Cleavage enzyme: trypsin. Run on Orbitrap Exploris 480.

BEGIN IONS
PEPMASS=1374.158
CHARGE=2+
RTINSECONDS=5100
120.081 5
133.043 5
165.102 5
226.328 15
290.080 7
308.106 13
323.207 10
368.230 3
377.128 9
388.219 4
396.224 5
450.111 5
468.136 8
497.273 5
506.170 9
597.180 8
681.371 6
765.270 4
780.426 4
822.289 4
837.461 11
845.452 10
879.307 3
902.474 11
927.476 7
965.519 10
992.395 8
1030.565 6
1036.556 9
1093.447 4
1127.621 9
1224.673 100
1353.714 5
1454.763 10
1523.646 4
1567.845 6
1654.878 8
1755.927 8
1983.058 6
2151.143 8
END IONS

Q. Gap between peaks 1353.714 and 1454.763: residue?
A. Gap: 101.049 | Match: threonine (T) | Residue mass: 101.048

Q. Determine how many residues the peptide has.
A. It contains 27 residues.

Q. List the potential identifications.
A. FC[Carbamidomethyl]C[Carbamidomethyl]EPAGGLTSLTEPPKGPGFGVQAGL (high)

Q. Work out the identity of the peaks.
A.
y(13)	1224.67
b(2)	308.11
y(10)	902.47
y(15)	1454.76
y(9)	845.45
internal PPK	323.21
y(12)	1127.62
b(3)	468.14
b(9)	992.40
b(4)	597.18
y(17)	1654.88
y(18)	1755.93
y(23)	2151.14
internal C[Carbamidomethyl]E	290.08
y(21)	1983.06
y(11)	1030.57
y(16)	1567.85
y(14)	1353.71
internal PAGGL	396.22
imm F	120.08
internal C[Carbamidomethyl]C[Carbamidomethyl]E	450.11
internal PAGGLT	497.27
imm C(cam)	133.04
b(6)	765.27
b(7)	822.29
y(4)	388.22
b(14)	1523.65
b(10)	1093.45
b(8)	879.31

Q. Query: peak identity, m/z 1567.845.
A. The ion y(16) accounts for m/z 1567.845: the last 16 residues (LTEPPKGPGFGVQAGL), charge 1+.

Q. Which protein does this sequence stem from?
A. NADH dehydrogenase [ubiquinone] flavoprotein 2, mitochondrial (Ndufv2, P19234), residues 222 to 248.